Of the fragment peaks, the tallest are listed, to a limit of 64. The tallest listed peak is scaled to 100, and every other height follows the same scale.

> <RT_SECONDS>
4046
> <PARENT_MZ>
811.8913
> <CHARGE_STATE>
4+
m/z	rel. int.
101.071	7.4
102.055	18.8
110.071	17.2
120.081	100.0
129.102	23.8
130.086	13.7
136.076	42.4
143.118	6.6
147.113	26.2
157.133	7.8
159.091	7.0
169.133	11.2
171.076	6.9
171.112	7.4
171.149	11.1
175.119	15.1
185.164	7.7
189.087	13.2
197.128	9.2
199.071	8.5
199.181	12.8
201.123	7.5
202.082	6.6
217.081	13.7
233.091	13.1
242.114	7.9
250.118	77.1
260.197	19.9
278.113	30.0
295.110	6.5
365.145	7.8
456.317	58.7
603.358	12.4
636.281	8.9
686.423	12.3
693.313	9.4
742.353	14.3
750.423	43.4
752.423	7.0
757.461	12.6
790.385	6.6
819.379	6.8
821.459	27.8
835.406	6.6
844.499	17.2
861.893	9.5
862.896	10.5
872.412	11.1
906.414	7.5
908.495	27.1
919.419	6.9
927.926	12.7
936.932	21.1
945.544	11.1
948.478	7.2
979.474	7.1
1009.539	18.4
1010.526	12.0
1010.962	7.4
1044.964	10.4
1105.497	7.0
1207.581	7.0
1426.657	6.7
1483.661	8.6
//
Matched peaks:
102.06,imm. E
110.07,imm. H
120.08,imm. F
129.10,y1-18
130.09,y1-17
136.08,imm. Y
143.12,int(GL-28)
147.11,y1
169.13,int(PV-28)
171.08,int(ST-18)
171.11,int(GL)
189.09,int(ST)
197.13,int(PV)
199.07,int(SE-18)
202.08,int(SN)
217.08,int(SE)
250.12,a2
260.20,y2
278.11,b2
295.11,int(FM[Oxidation])
365.15,b3
456.32,y4
603.36,y5
636.28,b11^2
686.42,y6-64
742.35,b13^2
750.42,y6
757.46,y7-64
821.46,y7
844.50,y8-64
872.41,y16-18^2
908.50,y8
927.93,b17-18^2
936.93,b17^2
945.54,y9-64
1009.54,y9
1044.96,b19-18^2
Peptide matches:
1. NYSEGLTMHTHIVSTSNFSETSAFM[Oxidation]PVLK, 90%
Mods: oxidation on M25
Chemical formula: C142H218N36O47S2
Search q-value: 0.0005
From protein: Protein transport protein Sec31A (SEC31A, O94979)
Protein positions: 1181-1209
Neutral mass: 3243.536 Da

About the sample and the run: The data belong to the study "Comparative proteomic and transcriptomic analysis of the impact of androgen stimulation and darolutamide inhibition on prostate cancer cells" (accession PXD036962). The biological source of the sample is Homo sapiens. Conditions of this sample: strain: VCaP; material: prostate cancer cell line. Cleaved with trypsin. MS/MS on Q Exactive Plus, fragmentation by HCD.